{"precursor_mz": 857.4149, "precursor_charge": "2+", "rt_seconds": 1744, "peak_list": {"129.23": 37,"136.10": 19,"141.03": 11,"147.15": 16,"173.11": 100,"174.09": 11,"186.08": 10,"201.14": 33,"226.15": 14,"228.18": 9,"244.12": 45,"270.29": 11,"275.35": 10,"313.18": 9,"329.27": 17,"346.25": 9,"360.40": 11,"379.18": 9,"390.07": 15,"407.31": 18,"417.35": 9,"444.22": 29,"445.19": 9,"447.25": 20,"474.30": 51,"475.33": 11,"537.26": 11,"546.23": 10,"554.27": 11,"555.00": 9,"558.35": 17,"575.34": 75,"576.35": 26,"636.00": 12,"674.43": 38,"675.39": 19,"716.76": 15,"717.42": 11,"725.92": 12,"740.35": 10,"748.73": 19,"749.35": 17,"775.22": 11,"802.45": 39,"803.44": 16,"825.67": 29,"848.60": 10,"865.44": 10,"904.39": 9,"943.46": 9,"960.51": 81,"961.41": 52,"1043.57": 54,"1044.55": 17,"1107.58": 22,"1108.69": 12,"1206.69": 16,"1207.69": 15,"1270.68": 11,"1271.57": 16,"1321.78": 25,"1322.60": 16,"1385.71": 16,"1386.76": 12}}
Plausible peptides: {"TVQDYM(+15.99)GTQVTGNRK": 0.99}
Modifications: oxidation on M6 | Molecular formula: C70H116N22O26S | Monoisotopic mass: 1712.8152 Da | Error: +0.0 ppm | Intensity explained: 59% | Cleavages seen: 11 of 14 | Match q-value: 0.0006
Ions assigned:
147.15	y1
417.35	y3
474.30	y4
575.34	y5
674.43	y6
802.45	y7
960.51	y9
1107.58	y10
554.27	y10^2
1270.68	y11
636.00	y11^2
1385.71	y12
201.14	b2
329.27	b3
444.22	b4
129.23	y1-H2O
558.35	y5-NH3
173.11	a2
848.60	p-H2O^2
136.10	immonium Y
445.19	b4 isotope
475.33	y4 isotope
576.35	y5 isotope
675.39	y6 isotope
803.44	y7 isotope
961.41	y9 isotope
1108.69	y10 isotope
1386.76	y12 isotope

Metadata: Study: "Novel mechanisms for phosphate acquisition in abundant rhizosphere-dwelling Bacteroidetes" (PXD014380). Taxonomy: Flavobacterium sp. 316. Conditions of this sample: strain: DSM2064 (UW101); treatment: phosphate deplete; dose: 50 µM KH2PO4; medium: Minimal A medium with glucose. The enzyme used for digestion was trypsin. Measured on Orbitrap Fusion ETD. Fragment tolerance: 0.5 m/z.